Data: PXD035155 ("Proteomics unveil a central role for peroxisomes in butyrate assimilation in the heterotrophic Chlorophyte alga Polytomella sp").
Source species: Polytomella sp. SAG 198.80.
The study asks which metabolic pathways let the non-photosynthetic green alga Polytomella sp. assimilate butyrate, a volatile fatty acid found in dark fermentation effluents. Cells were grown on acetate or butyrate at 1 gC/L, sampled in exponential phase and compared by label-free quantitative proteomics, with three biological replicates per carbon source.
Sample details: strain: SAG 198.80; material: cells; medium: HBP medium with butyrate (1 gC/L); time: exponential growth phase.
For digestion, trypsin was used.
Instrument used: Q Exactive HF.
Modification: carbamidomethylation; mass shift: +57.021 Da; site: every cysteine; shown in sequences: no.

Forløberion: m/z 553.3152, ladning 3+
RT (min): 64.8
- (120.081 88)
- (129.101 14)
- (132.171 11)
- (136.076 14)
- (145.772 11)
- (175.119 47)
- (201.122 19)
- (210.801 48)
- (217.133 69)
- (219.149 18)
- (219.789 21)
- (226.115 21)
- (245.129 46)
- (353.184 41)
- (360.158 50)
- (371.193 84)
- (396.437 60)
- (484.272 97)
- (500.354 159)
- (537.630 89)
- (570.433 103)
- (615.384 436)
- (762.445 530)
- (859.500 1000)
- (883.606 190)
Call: IEQLAPFPFDLVLR
How sure: 0.99
Error: -0.1 ppm; Explained intensity: 80%; From protein: 2-oxoglutarate dehydrogenase, mitochondrial (PPAR00522_LOCUS21743, A0A7S0YTI5); Position in protein: 934-947; Order not shown by the fragments: I1-Q3, A5-F7, L11-L13
Identified fragments: {"y7": 859.500, "y6": 762.445, "y5": 615.384, "y4": 500.354, "b4": 484.272, "immonium F": 120.081, "b3": 371.193, "internal PF-CO": 217.133, "y1": 175.119, "internal PF": 245.129, "b3-H2O": 353.184}